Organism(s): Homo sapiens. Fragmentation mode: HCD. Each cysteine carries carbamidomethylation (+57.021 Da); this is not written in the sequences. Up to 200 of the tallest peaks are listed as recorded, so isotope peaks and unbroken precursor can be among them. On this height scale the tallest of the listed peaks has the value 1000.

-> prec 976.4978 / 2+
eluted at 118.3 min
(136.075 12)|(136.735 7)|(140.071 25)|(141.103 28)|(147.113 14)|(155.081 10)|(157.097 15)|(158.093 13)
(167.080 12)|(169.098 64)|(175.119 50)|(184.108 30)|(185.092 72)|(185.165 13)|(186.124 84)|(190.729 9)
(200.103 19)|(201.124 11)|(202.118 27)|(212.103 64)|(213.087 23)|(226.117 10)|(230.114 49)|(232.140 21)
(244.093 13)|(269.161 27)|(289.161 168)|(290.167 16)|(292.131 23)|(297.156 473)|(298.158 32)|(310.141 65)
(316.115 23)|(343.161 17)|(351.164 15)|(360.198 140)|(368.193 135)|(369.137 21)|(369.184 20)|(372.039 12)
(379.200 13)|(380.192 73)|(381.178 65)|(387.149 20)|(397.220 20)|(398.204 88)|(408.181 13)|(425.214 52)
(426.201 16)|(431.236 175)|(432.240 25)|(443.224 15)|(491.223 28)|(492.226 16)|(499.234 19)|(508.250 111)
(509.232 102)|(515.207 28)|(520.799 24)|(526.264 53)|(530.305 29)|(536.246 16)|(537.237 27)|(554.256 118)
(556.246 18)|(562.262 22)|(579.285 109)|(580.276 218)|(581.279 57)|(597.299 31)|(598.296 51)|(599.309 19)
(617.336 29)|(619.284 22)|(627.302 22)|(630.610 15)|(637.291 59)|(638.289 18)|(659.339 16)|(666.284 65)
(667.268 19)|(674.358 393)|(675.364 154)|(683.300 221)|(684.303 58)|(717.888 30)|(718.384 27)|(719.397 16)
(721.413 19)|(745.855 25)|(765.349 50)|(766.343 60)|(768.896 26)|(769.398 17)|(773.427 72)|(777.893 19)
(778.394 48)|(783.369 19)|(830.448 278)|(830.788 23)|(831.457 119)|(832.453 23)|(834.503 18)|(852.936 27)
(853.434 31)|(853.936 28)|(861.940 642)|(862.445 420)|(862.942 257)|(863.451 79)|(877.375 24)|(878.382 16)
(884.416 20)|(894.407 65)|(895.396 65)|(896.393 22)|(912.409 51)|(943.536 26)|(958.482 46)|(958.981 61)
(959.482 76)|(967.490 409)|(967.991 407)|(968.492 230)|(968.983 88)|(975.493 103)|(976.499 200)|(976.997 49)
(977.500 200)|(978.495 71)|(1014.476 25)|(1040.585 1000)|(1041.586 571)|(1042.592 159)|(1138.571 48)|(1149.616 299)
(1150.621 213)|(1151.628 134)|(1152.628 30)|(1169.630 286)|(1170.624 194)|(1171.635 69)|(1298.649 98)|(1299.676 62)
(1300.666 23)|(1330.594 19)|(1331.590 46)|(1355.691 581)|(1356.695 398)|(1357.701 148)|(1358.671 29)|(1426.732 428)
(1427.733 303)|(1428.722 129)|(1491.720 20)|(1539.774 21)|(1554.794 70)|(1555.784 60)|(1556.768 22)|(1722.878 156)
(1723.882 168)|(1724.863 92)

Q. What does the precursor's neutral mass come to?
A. 1950.981 Da [(m/z − 1.00728) × 2].

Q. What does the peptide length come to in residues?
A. Length: 21 residues.

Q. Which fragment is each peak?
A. [(141.103, "internal PA-28"), (157.097, "internal GV"), (158.093, "y_1-17"), (169.098, "internal PA"), (175.119, "y_1"), (200.103, "internal AQ"), (202.118, "a_2"), (212.103, "b_2-18"), (213.087, "b_2-17"), (230.114, "b_2"), (232.140, "y_2"), (289.161, "y_3"), (290.167, "y_3 iso1"), (297.156, "internal PAQ"), (298.158, "internal PAQ iso1"), (310.141, "b_3-17"), (316.115, "internal GEE"), (360.198, "y_4"), (368.193, "internal PAQA"), (380.192, "b_4-18"), (381.178, "b_4-17"), (387.149, "internal AGEE"), (398.204, "b_4"), (425.214, "internal PAQAG"), (431.236, "y_5"), (432.240, "y_5 iso1"), (508.250, "b_5-18"), (509.232, "b_5-17"), (520.799, "y_12^2"), (526.264, "b_5"), (530.305, "y_6"), (554.256, "internal PAQAGE"), (579.285, "b_6-18"), (580.276, "b_6-17"), (581.279, "b_6-17 iso1"), (597.299, "b_6"), (617.336, "y_7"), (637.291, "b_7-17"), (638.289, "b_7-17 iso1"), (674.358, "y_8"), (675.364, "y_8 iso1"), (765.349, "b_8-18"), (766.343, "b_8-17"), (768.896, "y_17-18^2"), (769.398, "y_17-18^2 iso1"), (773.427, "y_9"), (777.893, "y_17^2"), (783.369, "b_8"), (830.448, "y_10"), (831.457, "y_10 iso1"), (832.453, "y_10 iso2"), (852.936, "y_19-18^2"), (853.434, "y_19-18^2 iso1"), (853.936, "y_19-18^2 iso2"), (861.940, "y_19^2"), (862.445, "y_19^2 iso1"), (862.942, "y_19^2 iso2"), (863.451, "y_19^2 iso3"), (884.416, "a_9"), (894.407, "b_9-18"), (912.409, "b_9"), (943.536, "y_11"), (967.490, "precursor-18^2"), (967.991, "precursor-18^2 iso1"), (968.492, "precursor-18^2 iso2"), (976.499, "precursor^2"), (976.997, "precursor^2 iso1"), (1040.585, "y_12"), (1041.586, "y_12 iso1"), (1042.592, "y_12 iso2"), (1169.630, "y_13"), (1170.624, "y_13 iso1"), (1171.635, "y_13 iso2"), (1355.691, "y_15"), (1356.695, "y_15 iso1"), (1357.701, "y_15 iso2"), (1426.732, "y_16"), (1427.733, "y_16 iso1"), (1554.794, "y_17"), (1555.784, "y_17 iso1"), (1722.878, "y_19"), (1723.882, "y_19 iso1")]

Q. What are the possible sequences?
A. QTPAQAGEEPLGVGSVAAGGR - 99%

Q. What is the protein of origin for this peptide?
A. Histidine--tRNA ligase, cytoplasmic (HARS1, P12081), residues 342 to 362.

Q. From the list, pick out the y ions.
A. y1, y2, y3, y4, y5, y6, y7, y8, y9, y10, y11, y12, y13, y15, y16, y17 and y19.

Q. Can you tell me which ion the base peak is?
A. The ion y_12 gives the peak at m/z 1040.585; it corresponds to the last 12 residues (PLGVGSVAAGGR), charge 1+.